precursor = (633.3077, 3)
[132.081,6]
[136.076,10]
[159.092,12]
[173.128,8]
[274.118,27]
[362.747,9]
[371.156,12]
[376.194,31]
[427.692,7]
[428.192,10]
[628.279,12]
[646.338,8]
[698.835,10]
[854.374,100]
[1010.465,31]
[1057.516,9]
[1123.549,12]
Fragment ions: 376.194 (y(3)) | 854.374 (y(7)) | 427.692 (y(7)^2) | 698.835 (y(13)^2) | 646.338 (y(12)-18^2)
Leading candidate: SQSQASLTGLAFM(+15.99)SPSNR (weak)
Measured neutral mass: 1896.901 Da

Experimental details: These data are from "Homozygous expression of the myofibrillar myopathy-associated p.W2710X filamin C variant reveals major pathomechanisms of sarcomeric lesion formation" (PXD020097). Biological source: Mus musculus. For digestion, trypsin was used. Acquired on Q Exactive.